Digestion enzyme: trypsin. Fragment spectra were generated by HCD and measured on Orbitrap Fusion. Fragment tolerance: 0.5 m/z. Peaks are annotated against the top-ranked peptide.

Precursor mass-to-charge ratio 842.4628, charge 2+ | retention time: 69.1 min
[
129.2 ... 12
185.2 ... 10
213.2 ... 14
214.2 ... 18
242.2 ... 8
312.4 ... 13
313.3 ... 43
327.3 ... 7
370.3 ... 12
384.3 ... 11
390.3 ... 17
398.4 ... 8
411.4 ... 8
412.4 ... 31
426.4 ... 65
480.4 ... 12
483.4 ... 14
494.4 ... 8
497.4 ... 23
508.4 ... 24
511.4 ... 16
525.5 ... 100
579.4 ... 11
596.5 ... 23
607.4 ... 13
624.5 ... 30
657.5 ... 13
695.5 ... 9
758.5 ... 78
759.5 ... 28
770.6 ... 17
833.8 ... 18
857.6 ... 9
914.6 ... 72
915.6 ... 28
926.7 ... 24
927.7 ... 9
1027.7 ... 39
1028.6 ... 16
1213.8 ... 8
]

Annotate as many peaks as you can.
[(390.3, "y3"), (758.5, "y7"), (857.6, "y8"), (914.6, "y9"), (1027.7, "y10"), (1213.8, "y11"), (607.4, "y11^2+"), (242.2, "b2"), (370.3, "b3"), (657.5, "b5"), (770.6, "b6"), (926.7, "b8"), (214.2, "a2"), (833.8, "parent-H2O^2+"), (759.5, "y7 13C"), (915.6, "y9 13C"), (927.7, "b8 13C"), (1028.6, "y10 13C")]

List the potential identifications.
KLQTWIGVPGVDQSR (confidence 99%)